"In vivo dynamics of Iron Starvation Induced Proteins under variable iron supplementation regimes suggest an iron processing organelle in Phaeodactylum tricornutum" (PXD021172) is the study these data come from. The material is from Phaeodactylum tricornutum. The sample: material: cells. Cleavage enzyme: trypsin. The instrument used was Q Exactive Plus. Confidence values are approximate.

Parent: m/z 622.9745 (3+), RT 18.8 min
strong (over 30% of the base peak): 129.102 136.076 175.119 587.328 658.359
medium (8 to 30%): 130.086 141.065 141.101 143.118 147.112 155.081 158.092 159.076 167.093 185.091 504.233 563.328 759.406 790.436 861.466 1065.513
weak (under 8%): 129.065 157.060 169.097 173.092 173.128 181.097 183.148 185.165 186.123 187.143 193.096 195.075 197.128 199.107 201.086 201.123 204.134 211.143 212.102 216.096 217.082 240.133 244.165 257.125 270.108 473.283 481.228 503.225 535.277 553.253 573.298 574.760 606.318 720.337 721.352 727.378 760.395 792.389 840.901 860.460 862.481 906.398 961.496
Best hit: KPM[+15.9949]SLM[+15.9949]ADTTTANAQVR, very high
Calculated mass: 1865.8975 Da; Bond coverage: 9 of 16; Taxon: Phaeodactylum tricornutum
Labelled peaks: 175.12 [y1] | 658.36 [y6] | 587.33 [y5] | 759.41 [y7] | 158.09 [y1-NH3] | 504.23 [b9(2+)] | 906.40 [b8] | 860.46 [y8] | 473.28 [y4] | 727.38 [b7-CH4SO] | 573.30 [b5] | 720.34 [b6] | 961.50 [y9] | 257.13 [int. ANA]